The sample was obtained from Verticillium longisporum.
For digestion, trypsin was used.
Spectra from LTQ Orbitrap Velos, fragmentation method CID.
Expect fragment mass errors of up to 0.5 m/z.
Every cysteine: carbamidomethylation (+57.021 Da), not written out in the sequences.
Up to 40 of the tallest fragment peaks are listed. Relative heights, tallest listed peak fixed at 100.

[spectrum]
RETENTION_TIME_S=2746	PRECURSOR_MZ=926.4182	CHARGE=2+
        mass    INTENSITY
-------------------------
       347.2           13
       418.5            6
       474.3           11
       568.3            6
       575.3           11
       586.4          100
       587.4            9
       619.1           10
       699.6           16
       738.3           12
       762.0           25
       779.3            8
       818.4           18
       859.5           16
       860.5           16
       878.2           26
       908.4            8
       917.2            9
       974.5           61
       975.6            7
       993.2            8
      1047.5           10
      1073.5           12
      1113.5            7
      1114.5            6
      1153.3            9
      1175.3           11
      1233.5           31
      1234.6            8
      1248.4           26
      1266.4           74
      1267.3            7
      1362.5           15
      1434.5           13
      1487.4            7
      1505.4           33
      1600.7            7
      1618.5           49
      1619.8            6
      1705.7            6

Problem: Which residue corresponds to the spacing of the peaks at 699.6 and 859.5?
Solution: Delta = 159.9; match: cysteine (C) with carbamidomethylation (residue mass 160.0).

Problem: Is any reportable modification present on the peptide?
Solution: No, none to report.

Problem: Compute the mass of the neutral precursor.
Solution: Applying (m/z − 1.00728) × 2 yields 1850.822 Da.

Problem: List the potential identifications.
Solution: TDICECVDCLPAALSK
Confidence: near certain

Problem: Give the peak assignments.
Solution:
* 347.2 = y3
* 586.4 = y6
* 699.6 = y7
* 859.5 = y8
* 974.5 = y9
* 1073.5 = y10
* 1233.5 = y11
* 1362.5 = y12
* 762.0 = y13(2+)
* 818.4 = y14(2+)
* 619.1 = b5
* 779.3 = b6
* 878.2 = b7
* 993.2 = b8
* 1153.3 = b9
* 1266.4 = b10
* 1434.5 = b12
* 1505.4 = b13
* 1618.5 = b14
* 1705.7 = b15
* 568.3 = y6-18
* 1248.4 = b10-18
* 1487.4 = b13-18
* 1600.7 = b14-18
* 917.2 = parent-18(2+)
* 587.4 = y6 M+1
* 975.6 = y9 M+1
* 1234.6 = y11 M+1
* 1267.3 = b10 M+1

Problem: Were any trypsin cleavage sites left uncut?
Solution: No, none.

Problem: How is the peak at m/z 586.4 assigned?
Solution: That's y6 at m/z 586.4, in other words the last 6 residues (PAALSK), charge 1+.

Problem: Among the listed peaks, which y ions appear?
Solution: y3, y6, y7, y8, y9, y10, y11, y12, y13 and y14.